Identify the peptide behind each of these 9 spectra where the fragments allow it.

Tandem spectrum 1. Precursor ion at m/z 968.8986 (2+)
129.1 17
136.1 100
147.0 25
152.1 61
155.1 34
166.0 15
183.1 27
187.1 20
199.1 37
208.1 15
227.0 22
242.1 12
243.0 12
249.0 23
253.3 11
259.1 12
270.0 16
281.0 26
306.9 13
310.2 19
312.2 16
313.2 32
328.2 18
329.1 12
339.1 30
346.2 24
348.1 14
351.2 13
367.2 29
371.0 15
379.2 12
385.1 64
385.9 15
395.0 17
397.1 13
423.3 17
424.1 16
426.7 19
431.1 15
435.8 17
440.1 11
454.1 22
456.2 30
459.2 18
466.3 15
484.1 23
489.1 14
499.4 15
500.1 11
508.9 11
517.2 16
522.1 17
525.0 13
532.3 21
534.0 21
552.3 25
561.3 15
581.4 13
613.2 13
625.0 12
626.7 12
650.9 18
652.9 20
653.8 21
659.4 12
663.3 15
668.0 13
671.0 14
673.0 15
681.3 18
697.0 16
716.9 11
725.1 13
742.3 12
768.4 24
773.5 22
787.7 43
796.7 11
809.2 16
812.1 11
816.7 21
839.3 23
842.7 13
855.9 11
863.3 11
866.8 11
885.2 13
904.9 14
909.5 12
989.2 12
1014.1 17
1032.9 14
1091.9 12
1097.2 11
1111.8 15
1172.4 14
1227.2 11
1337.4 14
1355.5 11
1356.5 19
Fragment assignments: 147.0 (y_1), 310.2 (y_2), 423.3 (y_3), 552.3 (y_4), 681.3 (y_5), 768.4 (y_6), 839.3 (y_7), 1355.5 (y_11), 281.0 (b_2), 129.1 (y_1-H2O), 663.3 (y_5-H2O), 183.1 (b_2-H3PO4), 270.0 (b_3-H3PO4), 385.1 (b_4-H3PO4), 484.1 (b_5-H3PO4), 613.2 (b_6-H3PO4), 742.3 (b_7-H3PO4), 136.1 (immonium Y), 385.9 (b_4-H3PO4 isotope)
Hits:
#1 S(ph)LSDVEEEEASEELYK (95%)
Bonds covered: 9 of 15
Neutral mass: 1935.783 Da

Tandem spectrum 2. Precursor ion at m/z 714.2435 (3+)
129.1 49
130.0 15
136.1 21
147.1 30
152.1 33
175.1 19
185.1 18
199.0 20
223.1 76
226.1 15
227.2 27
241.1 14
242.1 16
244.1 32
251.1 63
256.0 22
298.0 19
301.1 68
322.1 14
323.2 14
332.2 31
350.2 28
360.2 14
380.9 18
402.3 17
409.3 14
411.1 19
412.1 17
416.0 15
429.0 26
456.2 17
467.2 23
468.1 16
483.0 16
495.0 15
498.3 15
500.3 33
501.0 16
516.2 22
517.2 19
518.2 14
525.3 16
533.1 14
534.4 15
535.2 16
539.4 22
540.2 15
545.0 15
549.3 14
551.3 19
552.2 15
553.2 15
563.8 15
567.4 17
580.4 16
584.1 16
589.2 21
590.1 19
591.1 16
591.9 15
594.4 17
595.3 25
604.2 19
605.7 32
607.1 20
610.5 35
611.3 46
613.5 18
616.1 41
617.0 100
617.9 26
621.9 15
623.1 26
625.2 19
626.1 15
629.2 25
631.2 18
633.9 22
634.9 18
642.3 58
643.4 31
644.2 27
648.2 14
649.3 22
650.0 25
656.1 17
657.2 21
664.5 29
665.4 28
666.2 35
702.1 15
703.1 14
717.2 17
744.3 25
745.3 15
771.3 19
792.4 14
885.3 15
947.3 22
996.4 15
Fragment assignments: 147.1 (y_1), 244.1 (y_2), 301.1 (y_3), 500.3 (y_5), 629.2 (y_6), 744.3 (y_7), 251.1 (b_2), 350.2 (b_3), 551.3 (b_5), 666.2 (b_6), 129.1 (y_1-H2O), 226.1 (y_2-H2O), 611.3 (y_6-H2O), 605.7 (y_11-H3PO4 2+), 332.2 (b_3-H2O), 649.3 (b_6-NH3), 223.1 (a_2), 745.3 (y_7 isotope)
Hits:
#1 HIVSNDS(ph)S(ph)DS(ph)DDEAQGPK (90%)
Bonds covered: 10 of 17
Neutral mass: 2139.709 Da

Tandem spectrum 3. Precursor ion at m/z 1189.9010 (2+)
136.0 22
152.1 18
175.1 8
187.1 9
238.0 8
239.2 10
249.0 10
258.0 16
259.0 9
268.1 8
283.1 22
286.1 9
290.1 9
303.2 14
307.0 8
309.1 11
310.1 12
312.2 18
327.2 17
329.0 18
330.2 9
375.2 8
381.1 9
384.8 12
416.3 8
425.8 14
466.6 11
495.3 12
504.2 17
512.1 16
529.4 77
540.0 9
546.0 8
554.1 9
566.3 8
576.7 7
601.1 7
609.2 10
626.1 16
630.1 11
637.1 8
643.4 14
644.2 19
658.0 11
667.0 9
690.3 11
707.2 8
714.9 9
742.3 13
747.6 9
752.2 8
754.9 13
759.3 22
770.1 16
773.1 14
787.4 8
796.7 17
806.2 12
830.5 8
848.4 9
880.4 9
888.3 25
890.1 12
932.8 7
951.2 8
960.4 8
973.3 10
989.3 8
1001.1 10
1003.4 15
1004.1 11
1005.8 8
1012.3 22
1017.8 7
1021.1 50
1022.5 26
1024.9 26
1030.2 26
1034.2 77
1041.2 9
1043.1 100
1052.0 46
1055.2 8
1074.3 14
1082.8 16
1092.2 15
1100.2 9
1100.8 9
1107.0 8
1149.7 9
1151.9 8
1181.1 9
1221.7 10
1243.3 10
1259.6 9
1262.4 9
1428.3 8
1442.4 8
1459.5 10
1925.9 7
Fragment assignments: 175.1 (y_1), 303.2 (y_2), 416.3 (y_3), 529.4 (y_4), 644.2 (y_5), 759.3 (y_6), 888.3 (y_7), 1003.4 (y_8), 1428.3 (y_11), 714.9 (y_11 2+), 258.0 (b_2), 951.2 (b_7), 286.1 (y_2-NH3), 742.3 (y_6-NH3), 1459.5 (y_12-H3PO4), 1012.3 (y_16-H3PO4 2+), 327.2 (b_3-H3PO4), 609.2 (b_5-H3PO4), 1100.2 (b_8-H2O)
Hits:
#1 RTS(ph)S(ph)DDES(ph)EEDEDDLLQR (85%)
#2 RT(ph)SS(ph)DDES(ph)EEDEDDLLQR (10%)
Bonds covered: 10 of 17
Neutral mass: 2377.787 Da

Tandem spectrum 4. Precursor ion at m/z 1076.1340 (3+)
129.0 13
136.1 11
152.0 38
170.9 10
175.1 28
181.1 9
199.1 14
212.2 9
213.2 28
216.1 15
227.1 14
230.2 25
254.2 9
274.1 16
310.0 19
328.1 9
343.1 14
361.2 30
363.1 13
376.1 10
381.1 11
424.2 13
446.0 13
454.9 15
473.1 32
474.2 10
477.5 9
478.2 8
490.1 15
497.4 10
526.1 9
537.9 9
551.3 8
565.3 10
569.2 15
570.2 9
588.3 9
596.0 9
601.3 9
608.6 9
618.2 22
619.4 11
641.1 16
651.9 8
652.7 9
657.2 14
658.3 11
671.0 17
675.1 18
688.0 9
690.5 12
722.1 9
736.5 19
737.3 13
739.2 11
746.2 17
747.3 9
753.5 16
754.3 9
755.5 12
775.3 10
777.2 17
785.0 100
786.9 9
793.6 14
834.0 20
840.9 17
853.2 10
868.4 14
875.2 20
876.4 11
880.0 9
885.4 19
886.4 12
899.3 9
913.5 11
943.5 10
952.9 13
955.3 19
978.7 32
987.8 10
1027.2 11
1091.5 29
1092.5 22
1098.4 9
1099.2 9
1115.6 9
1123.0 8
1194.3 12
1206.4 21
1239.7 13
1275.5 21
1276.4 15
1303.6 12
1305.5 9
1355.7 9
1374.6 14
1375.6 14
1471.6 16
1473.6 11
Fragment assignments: none made
Hits: unknown
Neutral mass: 3225.380 Da

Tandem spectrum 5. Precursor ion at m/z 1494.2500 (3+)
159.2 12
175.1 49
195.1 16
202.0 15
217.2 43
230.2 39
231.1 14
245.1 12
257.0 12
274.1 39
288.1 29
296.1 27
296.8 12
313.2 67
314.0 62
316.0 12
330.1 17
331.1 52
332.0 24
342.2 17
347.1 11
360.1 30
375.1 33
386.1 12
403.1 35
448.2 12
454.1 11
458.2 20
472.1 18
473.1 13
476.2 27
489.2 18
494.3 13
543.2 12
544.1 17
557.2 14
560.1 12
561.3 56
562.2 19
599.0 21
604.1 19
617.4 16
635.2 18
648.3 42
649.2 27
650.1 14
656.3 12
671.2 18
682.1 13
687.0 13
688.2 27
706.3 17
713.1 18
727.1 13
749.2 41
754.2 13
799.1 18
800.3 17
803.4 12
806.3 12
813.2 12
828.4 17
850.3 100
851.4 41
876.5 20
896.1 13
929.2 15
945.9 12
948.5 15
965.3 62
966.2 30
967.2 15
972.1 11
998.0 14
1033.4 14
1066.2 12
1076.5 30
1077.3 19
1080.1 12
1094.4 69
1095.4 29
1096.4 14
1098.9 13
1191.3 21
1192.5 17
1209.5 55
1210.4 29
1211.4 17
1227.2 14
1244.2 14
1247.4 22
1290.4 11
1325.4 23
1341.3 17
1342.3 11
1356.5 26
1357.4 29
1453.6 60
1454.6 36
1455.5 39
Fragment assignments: none made
Hits: no reliable match
Neutral mass: 4479.728 Da

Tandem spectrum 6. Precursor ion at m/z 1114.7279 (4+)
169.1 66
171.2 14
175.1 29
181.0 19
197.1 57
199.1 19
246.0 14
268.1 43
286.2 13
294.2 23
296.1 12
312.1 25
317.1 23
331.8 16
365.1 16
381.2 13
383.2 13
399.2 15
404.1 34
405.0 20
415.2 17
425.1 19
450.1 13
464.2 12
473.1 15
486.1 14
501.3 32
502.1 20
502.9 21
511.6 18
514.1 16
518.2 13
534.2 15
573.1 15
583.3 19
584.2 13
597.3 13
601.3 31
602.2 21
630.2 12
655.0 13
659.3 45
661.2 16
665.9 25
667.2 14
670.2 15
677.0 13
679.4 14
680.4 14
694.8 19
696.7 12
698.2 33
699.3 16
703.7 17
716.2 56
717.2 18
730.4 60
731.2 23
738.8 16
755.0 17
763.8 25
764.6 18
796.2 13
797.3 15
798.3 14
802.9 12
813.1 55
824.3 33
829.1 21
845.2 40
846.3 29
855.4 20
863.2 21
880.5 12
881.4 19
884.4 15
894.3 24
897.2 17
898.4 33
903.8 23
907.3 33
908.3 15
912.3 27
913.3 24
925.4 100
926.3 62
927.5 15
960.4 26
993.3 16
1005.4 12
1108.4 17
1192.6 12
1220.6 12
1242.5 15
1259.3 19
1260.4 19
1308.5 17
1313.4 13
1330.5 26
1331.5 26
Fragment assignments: none made
Hits: unknown
Neutral mass: 4454.882 Da

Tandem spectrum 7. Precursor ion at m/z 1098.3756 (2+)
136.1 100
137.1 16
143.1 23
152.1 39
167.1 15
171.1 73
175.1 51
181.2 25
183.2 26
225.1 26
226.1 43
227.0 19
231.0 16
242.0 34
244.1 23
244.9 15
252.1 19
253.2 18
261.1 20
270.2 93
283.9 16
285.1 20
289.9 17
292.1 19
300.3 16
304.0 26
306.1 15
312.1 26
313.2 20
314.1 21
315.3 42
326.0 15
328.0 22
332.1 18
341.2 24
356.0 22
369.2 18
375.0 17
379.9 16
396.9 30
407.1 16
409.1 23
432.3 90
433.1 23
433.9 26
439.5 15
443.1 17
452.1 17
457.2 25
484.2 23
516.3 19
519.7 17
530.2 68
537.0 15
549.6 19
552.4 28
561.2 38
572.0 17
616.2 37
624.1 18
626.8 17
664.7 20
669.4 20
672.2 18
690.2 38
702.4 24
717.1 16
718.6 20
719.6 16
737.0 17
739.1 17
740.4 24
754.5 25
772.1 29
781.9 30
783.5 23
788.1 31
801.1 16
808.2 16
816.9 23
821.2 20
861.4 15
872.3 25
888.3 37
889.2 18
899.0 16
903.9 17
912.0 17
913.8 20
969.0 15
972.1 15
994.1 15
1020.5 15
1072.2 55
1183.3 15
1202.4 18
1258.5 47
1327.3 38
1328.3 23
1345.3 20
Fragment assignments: 175.1 (y_1), 432.3 (y_3), 561.2 (y_4), 690.2 (y_5), 171.1 (b_2), 270.2 (b_3), 341.2 (b_4), 888.3 (y_7-H3PO4), 252.1 (b_3-H2O), 143.1 (a_2), 242.0 (a_3), 136.1 (immonium Y), 433.1 (y_3 isotope), 889.2 (y_7-H3PO4 isotope)
Hits:
#1 GLVAAYS(ph)GES(ph)DS(ph)EEEQER (50%)
#2 GLVAAY(ph)S(ph)GESDS(ph)EEEQER (35%)
#3 GLVAAY(ph)S(ph)GES(ph)DSEEEQER (5%)
#4 GLVAAY(ph)SGES(ph)DS(ph)EEEQER (5%)
Neutral mass: 2194.737 Da

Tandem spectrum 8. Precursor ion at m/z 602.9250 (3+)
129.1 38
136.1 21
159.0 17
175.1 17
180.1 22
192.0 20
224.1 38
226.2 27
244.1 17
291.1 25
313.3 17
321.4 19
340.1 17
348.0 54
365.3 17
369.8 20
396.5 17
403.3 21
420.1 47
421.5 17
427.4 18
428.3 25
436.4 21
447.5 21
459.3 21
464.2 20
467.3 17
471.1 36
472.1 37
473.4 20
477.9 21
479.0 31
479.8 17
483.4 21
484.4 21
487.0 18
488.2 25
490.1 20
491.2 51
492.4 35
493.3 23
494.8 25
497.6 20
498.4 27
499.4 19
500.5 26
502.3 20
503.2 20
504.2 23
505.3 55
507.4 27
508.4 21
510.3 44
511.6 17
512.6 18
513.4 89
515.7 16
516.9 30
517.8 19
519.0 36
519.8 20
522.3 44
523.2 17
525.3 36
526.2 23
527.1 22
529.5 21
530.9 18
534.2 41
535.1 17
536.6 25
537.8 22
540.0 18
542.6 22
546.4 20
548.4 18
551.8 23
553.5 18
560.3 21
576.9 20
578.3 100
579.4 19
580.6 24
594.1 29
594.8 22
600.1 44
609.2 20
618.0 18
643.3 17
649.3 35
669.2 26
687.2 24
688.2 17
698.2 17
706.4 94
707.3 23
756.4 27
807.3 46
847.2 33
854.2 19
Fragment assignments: 175.1 (y_1), 420.1 (y_4), 491.2 (y_5), 578.3 (y_6), 649.3 (y_7), 706.4 (y_8), 807.3 (y_9), 698.2 (b_6), 560.3 (y_6-H2O), 464.2 (b_4-H2O), 530.9 (b_11-H3PO4 2+), 579.4 (y_6 isotope), 707.3 (y_8 isotope)
Hits:
#1 S(ph)RTGSESSQTGASATSGR (25%)
#2 SRTGS(ph)ESSQTGASATSGR (20%)
#3 SRTGSES(ph)SQTGASATSGR (20%)
#4 SRT(ph)GSESSQTGASATSGR (20%)
#5 another sequence or form (15%)
Neutral mass: 1805.753 Da

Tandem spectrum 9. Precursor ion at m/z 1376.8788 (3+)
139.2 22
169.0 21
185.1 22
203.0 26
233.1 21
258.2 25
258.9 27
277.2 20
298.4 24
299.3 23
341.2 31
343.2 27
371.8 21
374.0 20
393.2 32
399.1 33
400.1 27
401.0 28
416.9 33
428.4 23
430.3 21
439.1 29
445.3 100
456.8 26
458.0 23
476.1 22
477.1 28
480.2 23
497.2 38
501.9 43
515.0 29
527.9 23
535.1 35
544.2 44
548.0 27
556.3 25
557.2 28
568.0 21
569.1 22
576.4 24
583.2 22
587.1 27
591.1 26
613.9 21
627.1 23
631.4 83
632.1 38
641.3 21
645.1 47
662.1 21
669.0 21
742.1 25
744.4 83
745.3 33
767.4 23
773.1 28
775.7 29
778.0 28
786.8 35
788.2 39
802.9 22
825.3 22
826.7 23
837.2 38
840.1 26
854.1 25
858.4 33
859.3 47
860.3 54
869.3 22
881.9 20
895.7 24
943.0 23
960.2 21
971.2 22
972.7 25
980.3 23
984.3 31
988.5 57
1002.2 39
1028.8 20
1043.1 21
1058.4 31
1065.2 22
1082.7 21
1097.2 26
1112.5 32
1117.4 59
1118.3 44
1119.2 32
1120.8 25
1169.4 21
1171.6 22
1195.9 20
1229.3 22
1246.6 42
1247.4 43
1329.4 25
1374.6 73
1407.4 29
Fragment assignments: none made
Hits: no reliable match
Neutral mass: 4127.615 Da

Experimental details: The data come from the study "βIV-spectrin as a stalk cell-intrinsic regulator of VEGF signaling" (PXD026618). Organism(s): Mus musculus. The study asks how the cytoskeletal protein betaIV-spectrin regulates sprouting angiogenesis and VEGF receptor 2 signaling. Proteomes and phosphoproteomes of control and betaIV-spectrin knockdown (shRNA) mouse embryonic endothelial cells were compared by label-free LC-MS/MS. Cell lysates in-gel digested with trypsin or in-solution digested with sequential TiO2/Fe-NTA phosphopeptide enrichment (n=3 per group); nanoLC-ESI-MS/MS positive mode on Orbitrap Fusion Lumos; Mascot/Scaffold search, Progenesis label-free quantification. Run on Orbitrap Fusion Lumos. The fragment scans are low resolution (about ±0.5 m/z).